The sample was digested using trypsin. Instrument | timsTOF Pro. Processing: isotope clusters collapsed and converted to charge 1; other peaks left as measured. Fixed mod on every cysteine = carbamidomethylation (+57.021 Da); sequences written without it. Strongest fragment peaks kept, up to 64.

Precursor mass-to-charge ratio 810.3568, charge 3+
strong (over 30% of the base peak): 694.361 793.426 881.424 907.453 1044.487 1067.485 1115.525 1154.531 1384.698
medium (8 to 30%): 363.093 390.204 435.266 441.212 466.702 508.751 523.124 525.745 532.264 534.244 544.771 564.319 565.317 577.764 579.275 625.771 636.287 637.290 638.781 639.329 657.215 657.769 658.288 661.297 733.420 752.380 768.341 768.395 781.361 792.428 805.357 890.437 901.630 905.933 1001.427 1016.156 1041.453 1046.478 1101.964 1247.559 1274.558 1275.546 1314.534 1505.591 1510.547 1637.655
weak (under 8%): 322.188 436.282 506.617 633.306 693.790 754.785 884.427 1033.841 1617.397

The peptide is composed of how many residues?
Residues: 19.

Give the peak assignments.
| m/z | ion |
|---|---|
| 322.188 | y2 |
| 435.266 | y3 |
| 564.319 | y4 |
| 792.428 | y6 |
| 907.453 | y7 |
| 1067.485 | y8 |
| 534.244 | y8++ |
| 1154.531 | y9 |
| 577.764 | y9++ |
| 1314.534 | y10 |
| 657.769 | y10++ |
| 1101.964 | y17++ |
| 752.380 | b6 |
| 881.424 | b7 |
| 441.212 | b7++ |
| 1044.487 | b8 |
| 1115.525 | b9 |
| 1275.546 | b10 |
| 1637.655 | b13 |
| 890.437 | y7-NH3 |
| 1505.591 | b12-NH3 |
| 1247.559 | a10 |
| 390.204 | int. EIF |

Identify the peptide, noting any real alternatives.
LIEHMQEYACSCDVEEIFR (near certain, 99%)

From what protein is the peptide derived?
Caspase-1 (CASP1, P29466), residues 353 to 371.